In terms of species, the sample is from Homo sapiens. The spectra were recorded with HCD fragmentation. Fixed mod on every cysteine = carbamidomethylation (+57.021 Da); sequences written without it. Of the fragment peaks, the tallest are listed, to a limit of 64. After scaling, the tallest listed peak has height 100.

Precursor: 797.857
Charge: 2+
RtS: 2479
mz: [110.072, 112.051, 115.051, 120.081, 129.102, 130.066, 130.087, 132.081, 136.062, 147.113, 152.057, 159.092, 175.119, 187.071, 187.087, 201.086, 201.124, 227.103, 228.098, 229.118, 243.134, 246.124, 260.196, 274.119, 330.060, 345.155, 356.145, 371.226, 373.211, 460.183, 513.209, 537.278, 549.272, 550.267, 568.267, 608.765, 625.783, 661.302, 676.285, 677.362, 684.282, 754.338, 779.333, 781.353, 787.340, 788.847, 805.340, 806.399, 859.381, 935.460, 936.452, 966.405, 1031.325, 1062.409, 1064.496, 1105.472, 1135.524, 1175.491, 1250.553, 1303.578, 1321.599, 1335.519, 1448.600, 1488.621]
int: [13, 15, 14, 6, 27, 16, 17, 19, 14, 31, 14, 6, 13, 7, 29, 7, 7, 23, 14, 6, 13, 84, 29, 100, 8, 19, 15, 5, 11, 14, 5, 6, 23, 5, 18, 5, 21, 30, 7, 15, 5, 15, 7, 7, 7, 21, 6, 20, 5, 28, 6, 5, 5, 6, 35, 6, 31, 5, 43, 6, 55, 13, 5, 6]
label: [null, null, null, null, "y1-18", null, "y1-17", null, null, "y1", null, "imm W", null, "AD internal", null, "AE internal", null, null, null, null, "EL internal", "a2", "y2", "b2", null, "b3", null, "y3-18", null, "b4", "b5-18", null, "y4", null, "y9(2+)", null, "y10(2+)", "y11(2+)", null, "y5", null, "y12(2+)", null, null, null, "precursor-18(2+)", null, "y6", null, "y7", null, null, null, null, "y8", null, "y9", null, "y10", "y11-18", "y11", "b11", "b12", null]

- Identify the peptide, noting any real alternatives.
  * SWADAEEEKCELK (99%)

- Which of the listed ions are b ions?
  b2, b3, b4, b11 and b12.